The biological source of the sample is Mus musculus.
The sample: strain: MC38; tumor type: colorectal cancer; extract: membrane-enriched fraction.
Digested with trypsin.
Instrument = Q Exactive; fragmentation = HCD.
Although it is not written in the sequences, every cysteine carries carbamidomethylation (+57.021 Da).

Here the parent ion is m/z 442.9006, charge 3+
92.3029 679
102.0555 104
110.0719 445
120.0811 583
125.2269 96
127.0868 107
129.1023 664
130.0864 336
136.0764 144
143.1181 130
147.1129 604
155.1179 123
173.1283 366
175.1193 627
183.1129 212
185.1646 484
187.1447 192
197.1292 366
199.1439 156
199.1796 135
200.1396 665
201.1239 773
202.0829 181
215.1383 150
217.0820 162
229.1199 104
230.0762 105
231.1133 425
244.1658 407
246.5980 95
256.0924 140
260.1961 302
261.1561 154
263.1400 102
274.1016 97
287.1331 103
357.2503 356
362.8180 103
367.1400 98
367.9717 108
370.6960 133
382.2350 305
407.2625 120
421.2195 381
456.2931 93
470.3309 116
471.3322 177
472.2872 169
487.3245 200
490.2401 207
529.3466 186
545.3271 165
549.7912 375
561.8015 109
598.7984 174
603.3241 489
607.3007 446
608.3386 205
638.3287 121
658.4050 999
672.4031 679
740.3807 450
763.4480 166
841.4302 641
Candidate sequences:
1. IDGTVTHLWER, probability 0.99
Formula: C59H91N17O18 | Bonds covered: 7 of 10 | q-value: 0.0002 | Protein: DNA excision repair protein ERCC-6-like (Ercc6l, Q8BHK9) | Location: 509-519 | Observed mass: 1325.680 Da
What each peak is: Imm-E 102.0555 | Imm-H 110.0719 | y1 175.1193 | a2 201.1239 | b2 229.1199 | int(DGT-H2O) 256.0924 | int(DGT) 274.1016 | y2-NH3 287.1331 | y5 2+ 370.6960 | y6 2+ 421.2195 | y3 490.2401 | y9 2+ 549.7912 | y4 603.3241 | y10 2+ 607.3007 | y5 740.3807 | y6 841.4302